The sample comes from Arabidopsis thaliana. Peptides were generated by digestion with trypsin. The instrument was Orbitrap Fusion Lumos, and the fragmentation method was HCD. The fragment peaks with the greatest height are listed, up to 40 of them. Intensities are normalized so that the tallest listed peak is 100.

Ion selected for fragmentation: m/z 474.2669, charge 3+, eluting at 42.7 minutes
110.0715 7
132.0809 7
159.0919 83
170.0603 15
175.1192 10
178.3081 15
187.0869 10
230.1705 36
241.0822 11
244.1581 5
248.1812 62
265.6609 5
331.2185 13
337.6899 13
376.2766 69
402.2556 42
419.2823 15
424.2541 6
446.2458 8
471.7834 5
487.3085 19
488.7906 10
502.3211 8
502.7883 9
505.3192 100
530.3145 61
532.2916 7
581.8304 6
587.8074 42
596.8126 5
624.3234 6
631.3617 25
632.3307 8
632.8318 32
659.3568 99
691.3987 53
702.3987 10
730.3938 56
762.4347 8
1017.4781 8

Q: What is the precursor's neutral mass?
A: 1419.779 Da. Working: subtract the proton mass 1.00728 from the m/z, then multiply by 3.

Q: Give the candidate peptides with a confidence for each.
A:
1. [+229.1629]-TAQEAWEK[+229.1629] (confident, 99%)

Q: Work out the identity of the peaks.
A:
m/z 376.2766: y1
m/z 505.3192: y2
m/z 691.3987: y3
m/z 762.4347: y4
m/z 446.2458: y5^2+
m/z 331.2185: b1
m/z 402.2556: b2
m/z 530.3145: b3
m/z 659.3568: b4
m/z 730.3938: b5
m/z 487.3085: y2-H2O
m/z 244.1581: y2-H2O^2+
m/z 337.6899: y3-NH3^2+
m/z 502.3211: a3
m/z 631.3617: a4
m/z 702.3987: a5
m/z 159.0919: W immonium
m/z 230.1705: whole tag

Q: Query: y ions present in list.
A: y1, y2, y3, y4 and y5.